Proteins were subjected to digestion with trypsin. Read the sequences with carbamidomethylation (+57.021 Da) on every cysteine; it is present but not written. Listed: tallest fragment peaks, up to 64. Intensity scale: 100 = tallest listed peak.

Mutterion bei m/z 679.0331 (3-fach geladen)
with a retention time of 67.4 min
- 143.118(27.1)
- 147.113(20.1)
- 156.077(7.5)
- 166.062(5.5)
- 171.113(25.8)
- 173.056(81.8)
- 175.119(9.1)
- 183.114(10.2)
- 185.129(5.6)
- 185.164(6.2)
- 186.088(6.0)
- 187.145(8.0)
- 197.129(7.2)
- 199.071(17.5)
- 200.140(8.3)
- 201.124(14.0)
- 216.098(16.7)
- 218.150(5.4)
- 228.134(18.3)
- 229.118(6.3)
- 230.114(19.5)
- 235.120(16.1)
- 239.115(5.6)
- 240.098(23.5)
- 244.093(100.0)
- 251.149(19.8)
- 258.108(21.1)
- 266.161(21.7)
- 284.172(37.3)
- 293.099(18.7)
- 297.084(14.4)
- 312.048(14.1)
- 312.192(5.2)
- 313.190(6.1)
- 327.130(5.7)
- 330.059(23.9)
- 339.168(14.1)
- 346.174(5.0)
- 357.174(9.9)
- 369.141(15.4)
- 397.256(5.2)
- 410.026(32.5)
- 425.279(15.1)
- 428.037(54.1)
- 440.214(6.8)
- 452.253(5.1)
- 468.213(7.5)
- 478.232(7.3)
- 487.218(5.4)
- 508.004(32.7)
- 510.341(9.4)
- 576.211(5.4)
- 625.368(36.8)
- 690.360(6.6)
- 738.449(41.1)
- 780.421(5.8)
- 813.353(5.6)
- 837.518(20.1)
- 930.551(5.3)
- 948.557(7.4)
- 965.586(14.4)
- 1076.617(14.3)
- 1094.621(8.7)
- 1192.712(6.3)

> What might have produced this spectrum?
DGALTQQEVQQVIDLLHK, confident, 98%

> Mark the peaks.
y1 147.11, b2 173.06, int(AL) 185.13, int(VQ-28) 200.14, int(EV-28) 201.12, a3 216.10, int(VQ) 228.13, int(EV) 229.12, int(TQ) 230.11, int(QE-18) 240.10, b3 244.09, int(LH) 251.15, int(QE) 258.11, y2-18 266.16, y2 284.17, y5^2+ 313.19, b4-18 339.17, b4 357.17, y3 397.26, b5-18 440.21, int(TQQE) 487.22, y4 510.34, y5 625.37, y6 738.45, y7 837.52, y8-17 948.56, y8 965.59, y9-17 1076.62, y10 1192.71

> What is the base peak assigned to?
What appears at m/z 244.093 is b3, namely the first 3 residues (DGA), charge 1+.

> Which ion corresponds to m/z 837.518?
The peak at m/z 837.518 is assigned to y7, which represents the last 7 residues (VIDLLHK), charge 1+.

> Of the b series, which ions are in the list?
b2, b3 and b4.